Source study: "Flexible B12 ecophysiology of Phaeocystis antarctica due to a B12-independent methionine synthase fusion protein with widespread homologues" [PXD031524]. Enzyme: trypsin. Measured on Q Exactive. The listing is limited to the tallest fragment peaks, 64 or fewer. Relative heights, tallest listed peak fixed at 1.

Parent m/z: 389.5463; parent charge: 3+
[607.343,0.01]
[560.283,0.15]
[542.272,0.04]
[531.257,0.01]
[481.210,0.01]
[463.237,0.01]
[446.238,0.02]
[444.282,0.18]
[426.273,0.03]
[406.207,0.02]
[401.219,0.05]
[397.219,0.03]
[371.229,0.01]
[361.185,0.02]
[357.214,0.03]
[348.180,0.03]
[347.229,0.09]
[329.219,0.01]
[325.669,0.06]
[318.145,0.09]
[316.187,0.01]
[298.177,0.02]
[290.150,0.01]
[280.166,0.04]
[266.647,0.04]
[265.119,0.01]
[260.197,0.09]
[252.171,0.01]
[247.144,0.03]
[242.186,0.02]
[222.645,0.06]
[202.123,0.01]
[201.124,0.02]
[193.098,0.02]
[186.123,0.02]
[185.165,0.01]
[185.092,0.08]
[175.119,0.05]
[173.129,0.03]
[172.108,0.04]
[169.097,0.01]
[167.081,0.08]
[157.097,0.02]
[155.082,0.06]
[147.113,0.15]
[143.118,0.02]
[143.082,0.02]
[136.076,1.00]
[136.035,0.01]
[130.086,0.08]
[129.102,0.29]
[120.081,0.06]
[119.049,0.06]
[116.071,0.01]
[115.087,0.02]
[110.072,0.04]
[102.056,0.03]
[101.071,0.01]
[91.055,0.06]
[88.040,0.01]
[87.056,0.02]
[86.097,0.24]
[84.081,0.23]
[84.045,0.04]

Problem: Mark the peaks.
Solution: 147.113 y1 +K | 260.197 y2 +L | 347.229 y3 +S | 444.282 y4 +P | 222.645 y4²⁺ | 607.343 y5 +Y | 397.219 b5 | 560.283 b6 +Y | 129.102 y1-H2O | 130.086 y1-NH3 | 242.186 y2-H2O | 329.219 y3-H2O | 426.273 y4-H2O | 542.272 b6-H2O | 87.056 a2 | 155.082 int PG | 157.097 int PS-CO | 167.081 int PS-H2O | 173.129 int SL-CO | 185.092 int PS | 186.123 int GK | 201.124 int SL | 280.166 int PSL-H2O | 298.177 int PSL | 318.145 int PGY | 446.238 int KPGY | 481.210 int PGYY | 84.081 immonium K-NH3 | 86.097 immonium L/I | 136.076 immonium Y

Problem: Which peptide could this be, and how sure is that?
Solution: {"GGKPGYYPSLK": "99%"}

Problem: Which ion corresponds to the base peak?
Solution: m/z: 136.076 | Ion: immonium Y | Description: the immonium ion of tyrosine